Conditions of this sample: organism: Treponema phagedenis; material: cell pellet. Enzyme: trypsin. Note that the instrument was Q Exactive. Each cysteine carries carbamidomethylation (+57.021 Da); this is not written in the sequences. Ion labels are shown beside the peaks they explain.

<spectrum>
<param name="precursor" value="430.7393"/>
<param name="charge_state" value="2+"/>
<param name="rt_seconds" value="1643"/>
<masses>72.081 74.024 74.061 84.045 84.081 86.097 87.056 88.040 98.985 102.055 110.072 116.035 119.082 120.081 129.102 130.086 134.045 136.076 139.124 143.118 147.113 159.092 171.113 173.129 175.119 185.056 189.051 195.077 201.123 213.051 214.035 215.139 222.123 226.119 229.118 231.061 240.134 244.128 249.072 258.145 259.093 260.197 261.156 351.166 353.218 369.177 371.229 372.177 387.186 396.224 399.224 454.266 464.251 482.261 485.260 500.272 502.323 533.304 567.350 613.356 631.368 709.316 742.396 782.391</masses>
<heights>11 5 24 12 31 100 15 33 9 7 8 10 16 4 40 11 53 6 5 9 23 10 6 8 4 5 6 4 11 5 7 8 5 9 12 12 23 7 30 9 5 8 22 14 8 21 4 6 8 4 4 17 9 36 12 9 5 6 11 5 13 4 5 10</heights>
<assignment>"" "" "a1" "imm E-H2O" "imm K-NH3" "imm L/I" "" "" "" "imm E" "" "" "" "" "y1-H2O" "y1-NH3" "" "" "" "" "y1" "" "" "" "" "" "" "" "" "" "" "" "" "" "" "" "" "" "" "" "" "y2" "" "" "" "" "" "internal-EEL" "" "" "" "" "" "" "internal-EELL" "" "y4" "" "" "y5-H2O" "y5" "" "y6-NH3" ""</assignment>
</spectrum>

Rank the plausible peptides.
#1 TQEELLK | 98%